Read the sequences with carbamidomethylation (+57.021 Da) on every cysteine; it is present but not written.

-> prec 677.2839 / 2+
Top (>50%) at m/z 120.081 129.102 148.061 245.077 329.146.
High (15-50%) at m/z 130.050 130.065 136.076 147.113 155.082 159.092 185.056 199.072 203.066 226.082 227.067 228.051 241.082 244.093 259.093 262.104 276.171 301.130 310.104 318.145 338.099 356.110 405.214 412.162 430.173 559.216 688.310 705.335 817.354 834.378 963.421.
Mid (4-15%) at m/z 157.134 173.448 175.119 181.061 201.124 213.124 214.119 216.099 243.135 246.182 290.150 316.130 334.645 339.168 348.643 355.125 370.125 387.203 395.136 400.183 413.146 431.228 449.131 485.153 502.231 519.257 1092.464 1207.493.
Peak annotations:
148.061,y(1) +E
262.104,y(2) +N
276.171,b(2) +FK
405.214,b(3) +E
519.257,b(4) +N
705.335,b(5) +W
834.378,b(6) +E
963.421,b(7) +E
1092.464,b(8) +E
130.050,y(1)-H2O
244.093,y(2)-H2O
245.077,y(2)-NH3
387.203,b(3)-H2O
502.231,b(4)-NH3
688.310,b(5)-NH3
817.354,b(6)-NH3
412.162,int(ENW-H2O)
430.173,int(ENW)
559.216,int(ENWE)
120.081,immonium F
159.092,immonium W
Ranked matches:
1. FKENWEEENE - 99%
Modifications: none | Formula: C59H80N14O23 | Theoretical neutral mass: 1352.5521 Da | Precursor mass error: +0.9 ppm | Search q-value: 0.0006 | Neutral mass: 1352.553 Da | Order not fixed by the main ion series: F1-K2

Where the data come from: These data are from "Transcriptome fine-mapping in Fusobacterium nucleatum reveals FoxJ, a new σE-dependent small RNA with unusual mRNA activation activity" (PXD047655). Sample organism: Fusobacterium nucleatum subsp. nucleatum ATCC 23726. Experimental condition: strain: ATCC 23726; material: cells; genome: NZ_CP028109.1. Digestion was done with trypsin. Instrument: Orbitrap Fusion, HCD.